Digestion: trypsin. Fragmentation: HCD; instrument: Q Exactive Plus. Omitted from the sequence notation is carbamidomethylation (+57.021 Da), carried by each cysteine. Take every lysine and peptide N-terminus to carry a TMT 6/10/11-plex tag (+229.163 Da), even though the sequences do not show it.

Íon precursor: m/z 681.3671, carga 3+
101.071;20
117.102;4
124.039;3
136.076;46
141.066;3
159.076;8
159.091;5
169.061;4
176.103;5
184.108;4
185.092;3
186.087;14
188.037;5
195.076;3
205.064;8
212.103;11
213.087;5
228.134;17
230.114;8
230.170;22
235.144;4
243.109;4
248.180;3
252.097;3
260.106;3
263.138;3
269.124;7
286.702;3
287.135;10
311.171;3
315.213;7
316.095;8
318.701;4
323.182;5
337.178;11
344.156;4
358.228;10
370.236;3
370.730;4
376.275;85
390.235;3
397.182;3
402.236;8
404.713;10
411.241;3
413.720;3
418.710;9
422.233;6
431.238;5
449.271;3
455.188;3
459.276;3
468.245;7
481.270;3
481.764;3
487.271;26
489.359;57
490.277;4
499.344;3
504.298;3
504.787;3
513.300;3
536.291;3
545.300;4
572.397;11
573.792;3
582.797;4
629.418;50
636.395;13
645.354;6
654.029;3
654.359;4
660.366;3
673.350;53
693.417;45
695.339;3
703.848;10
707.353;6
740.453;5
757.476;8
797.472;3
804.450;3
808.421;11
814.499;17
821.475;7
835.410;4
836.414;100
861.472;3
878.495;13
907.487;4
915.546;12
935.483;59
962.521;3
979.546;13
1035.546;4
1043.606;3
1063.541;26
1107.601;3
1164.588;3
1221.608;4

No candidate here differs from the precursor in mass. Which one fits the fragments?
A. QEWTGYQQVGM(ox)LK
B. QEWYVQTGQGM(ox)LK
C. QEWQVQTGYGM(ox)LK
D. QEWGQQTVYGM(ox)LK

Answer: B
Per candidate, the matched b and y ions number 8 for A, 19 for B, 8 for C and 8 for D.

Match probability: 0.99
What each peak is: 101.071 imm(Q) | 136.076 imm(Y) | 141.066 TG-H2O internal | 159.076 TG internal | 159.091 imm(W) | 186.087 GQ internal | 205.064 GM(ox) internal | 212.103 QT-H2O internal | 228.134 VQ internal | 230.114 QT internal | 230.170 tag ion | 235.144 YV-CO internal | 243.109 GQG internal | 263.138 YV internal | 269.124 QTG-H2O internal | 286.702 y3-CH4SO++ | 287.135 QTG internal | 318.701 y3++ | 344.156 TGQG internal | 358.228 b1+ | 376.275 y1+ | 411.241 y5++ | 431.238 y6-NH3++ | 459.276 a2+ | 481.270 y7-H2O++ | 481.764 y7-NH3++ | 487.271 b2+ | 489.359 y2+ | 490.277 y7++ | 545.300 y8-H2O++ | 572.397 y3-CH4SO+ | 629.418 y4-CH4SO+ | 636.395 y3+ | 645.354 a3+ | 673.350 b3+ | 693.417 y4+ | 757.476 y5-CH4SO+ | 804.450 y5-NH3+ | 808.421 a4+ | 814.499 y6-CH4SO+ | 821.475 y5+ | 836.414 b4+ | 861.472 y6-NH3+ | 878.495 y6+ | 907.487 a5+ | 915.546 y7-CH4SO+ | 935.483 b5+ | 962.521 y7-NH3+ | 979.546 y7+ | 1035.546 a6+ | 1043.606 y8-CH4SO+ | 1063.541 b6+ | 1107.601 y8+ | 1164.588 b7+ | 1221.608 b8+